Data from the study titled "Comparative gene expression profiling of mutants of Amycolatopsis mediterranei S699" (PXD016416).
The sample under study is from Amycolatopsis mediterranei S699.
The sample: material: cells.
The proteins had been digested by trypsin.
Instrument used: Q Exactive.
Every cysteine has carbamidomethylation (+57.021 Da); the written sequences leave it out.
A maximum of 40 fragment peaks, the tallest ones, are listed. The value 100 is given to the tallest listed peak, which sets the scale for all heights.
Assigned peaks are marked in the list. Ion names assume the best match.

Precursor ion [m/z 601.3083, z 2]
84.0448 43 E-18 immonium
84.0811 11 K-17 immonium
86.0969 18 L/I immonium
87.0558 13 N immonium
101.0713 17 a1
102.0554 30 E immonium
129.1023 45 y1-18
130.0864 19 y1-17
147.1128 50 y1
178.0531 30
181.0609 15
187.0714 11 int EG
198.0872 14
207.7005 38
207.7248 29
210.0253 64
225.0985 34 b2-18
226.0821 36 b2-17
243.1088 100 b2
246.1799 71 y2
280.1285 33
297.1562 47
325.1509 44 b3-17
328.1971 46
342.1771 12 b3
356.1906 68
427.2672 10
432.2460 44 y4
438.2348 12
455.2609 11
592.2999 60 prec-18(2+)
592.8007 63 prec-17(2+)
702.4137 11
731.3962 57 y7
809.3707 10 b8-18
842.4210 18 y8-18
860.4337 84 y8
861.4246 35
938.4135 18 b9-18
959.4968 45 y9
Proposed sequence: QNVEEGLGEVK, 99%
Mods: none; Chemical formula: C50H84N14O20; Monoisotopic mass: 1200.5986 Da; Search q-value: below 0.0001; Source protein: Energy-dependent translational throttle protein EttA (ettA, A0A9R0P399); Observed mass: 1200.602 Da; Stretches of unproven order: Q1-N2, E5-L7, G8-E9